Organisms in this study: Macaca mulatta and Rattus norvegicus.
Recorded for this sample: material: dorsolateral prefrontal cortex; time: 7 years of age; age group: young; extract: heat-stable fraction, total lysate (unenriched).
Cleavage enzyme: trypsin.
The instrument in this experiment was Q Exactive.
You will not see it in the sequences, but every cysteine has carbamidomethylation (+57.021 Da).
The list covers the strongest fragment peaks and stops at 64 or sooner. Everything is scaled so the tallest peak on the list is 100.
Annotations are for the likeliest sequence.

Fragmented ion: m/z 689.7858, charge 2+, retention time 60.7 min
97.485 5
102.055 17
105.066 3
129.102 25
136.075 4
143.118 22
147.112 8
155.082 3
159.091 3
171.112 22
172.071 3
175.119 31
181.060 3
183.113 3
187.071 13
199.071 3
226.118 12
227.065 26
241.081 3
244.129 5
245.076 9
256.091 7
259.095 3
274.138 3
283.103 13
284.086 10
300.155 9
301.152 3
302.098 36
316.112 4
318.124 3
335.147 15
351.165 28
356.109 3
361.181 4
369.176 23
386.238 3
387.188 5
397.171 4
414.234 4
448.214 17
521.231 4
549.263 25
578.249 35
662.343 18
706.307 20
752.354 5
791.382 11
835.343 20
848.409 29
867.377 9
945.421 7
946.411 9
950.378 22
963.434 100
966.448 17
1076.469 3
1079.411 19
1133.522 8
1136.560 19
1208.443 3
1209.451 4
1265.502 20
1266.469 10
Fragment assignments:
102.055	Imm-E
143.118	a2
159.091	Imm-W
171.112	b2
175.119	y1
300.155	b3
316.112	int GEE
318.124	y2-NH3
335.147	y2
521.231	y3
578.249	y4
706.307	y5
835.343	y6
950.378	y7
1079.411	y8
1208.443	y9
1209.451	y9 M+1
1265.502	y10
Peptide candidates:
1) LGEEDEQGWCR (0.99)
Molecular formula: C56H83N17O22S
Calculated mass: 1377.5619 Da
Precursor mass error: -3.5 ppm
Matched intensity: 33%
Bond coverage: 10 of 10
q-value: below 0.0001
Apparently also in the isolation window: DKGIVDSEGNAFK (2+), giving y1 147.112, b2 244.129, b3 301.152, b4 414.234, y7 752.354, y8 867.377, y9 966.448, y11 1136.560